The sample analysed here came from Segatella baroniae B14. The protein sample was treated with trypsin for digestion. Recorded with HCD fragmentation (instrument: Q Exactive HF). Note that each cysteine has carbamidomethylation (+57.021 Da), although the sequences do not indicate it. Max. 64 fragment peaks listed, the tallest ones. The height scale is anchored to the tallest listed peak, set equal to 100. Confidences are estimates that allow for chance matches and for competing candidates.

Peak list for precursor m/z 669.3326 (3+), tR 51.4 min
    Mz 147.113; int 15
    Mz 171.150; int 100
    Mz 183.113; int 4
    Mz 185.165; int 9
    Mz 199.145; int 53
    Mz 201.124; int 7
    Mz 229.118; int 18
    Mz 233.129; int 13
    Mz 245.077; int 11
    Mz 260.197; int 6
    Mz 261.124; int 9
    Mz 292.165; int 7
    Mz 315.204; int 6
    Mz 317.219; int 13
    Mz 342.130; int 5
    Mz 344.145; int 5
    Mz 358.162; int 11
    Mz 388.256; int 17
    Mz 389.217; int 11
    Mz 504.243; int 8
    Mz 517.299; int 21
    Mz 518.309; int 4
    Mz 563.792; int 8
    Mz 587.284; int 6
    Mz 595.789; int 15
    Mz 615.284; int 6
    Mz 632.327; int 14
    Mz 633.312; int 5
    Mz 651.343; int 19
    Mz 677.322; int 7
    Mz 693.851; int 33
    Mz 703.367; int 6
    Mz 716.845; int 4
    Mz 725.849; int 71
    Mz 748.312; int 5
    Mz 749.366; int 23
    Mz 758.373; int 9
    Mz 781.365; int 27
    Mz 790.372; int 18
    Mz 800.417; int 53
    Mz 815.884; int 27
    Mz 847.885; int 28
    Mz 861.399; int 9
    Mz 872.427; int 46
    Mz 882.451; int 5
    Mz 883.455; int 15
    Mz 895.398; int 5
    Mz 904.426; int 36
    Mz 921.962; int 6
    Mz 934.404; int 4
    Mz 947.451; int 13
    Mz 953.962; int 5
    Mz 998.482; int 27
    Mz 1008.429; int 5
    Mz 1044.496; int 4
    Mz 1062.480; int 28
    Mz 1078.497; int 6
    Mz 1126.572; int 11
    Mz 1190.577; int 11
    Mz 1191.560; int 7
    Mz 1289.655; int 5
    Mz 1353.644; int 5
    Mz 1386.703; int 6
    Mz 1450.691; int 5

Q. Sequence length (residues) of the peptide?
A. The peptide has 18 residues.

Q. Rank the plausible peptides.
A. VVIDEPYKDM[+15.9949]PADEAGLK
Probability: 99%

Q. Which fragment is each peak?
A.
* 147.113 = y1
* 260.197 = y2
* 317.219 = y3
* 388.256 = y4
* 517.299 = y5
* 632.327 = y6
* 703.367 = y7
* 800.417 = y8
* 947.451 = y9
* 1062.480 = y10
* 1190.577 = y11
* 595.789 = y11²⁺
* 1353.644 = y12
* 677.322 = y12²⁺
* 1450.691 = y13
* 725.849 = y13²⁺
* 790.372 = y14²⁺
* 847.885 = y15²⁺
* 904.426 = y16²⁺
* 953.962 = y17²⁺
* 199.145 = b2
* 883.455 = y9-CH4SO
* 998.482 = y10-CH4SO
* 1126.572 = y11-CH4SO
* 563.792 = y11-CH4SO²⁺
* 587.284 = y11-NH3²⁺
* 693.851 = y13-CH4SO²⁺
* 716.845 = y13-H2O²⁺
* 758.373 = y14-CH4SO²⁺
* 781.365 = y14-H2O²⁺
* 815.884 = y15-CH4SO²⁺
* 872.427 = y16-CH4SO²⁺
* 921.962 = y17-CH4SO²⁺
* 171.150 = a2
* 201.124 = ID-CO internal
* 229.118 = ID internal
* 233.129 = PY-CO internal
* 245.077 = DE internal
* 261.124 = PY internal
* 292.165 = YK internal
* 342.130 = DEP internal
* 358.162 = IDE internal
* 389.217 = PYK internal
* 504.243 = PYKD internal

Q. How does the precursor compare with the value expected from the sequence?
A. Calculated m/z: 669.3311; error: +2.3 ppm.

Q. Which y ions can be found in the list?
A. y1, y2, y3, y4, y5, y6, y7, y8, y9, y10, y11, y12, y13, y14, y15, y16 and y17.

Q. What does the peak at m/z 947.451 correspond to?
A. The signal at m/z 947.451 corresponds to y9, namely the last 9 residues (MPADEAGLK), charge 1+.

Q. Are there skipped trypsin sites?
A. The chain stayed uncut after K8, which makes 1.